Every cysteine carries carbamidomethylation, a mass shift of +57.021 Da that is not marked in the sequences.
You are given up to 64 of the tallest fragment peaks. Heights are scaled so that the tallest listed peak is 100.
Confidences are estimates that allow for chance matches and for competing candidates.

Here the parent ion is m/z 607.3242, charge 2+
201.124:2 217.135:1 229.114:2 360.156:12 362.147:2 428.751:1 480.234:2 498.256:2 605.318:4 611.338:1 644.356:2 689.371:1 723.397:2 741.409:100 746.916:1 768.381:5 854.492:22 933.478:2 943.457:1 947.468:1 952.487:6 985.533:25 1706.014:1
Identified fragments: 201.124 is a2; 229.114 is b2; 360.156 is b3; 498.256 is internal-PTLDA; 644.356 is y6; 723.397 is y7-H2O; 741.409 is y7; 854.492 is y8; 985.533 is y9
Peptide candidates:
1. DIMLPTLDAPK [90%]
Molecular formula: C54H92N12O17S
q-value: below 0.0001
Residues whose order the peaks leave open: D1-I2, T6-K11

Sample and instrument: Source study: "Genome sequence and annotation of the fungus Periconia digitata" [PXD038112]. Organism: Periconia digitata. Recorded for this sample: strain: Y3 (CNCM I-4278); material: mycelium. The peptides come from proteins digested with trypsin. For these measurements the instrument was timsTOF Pro.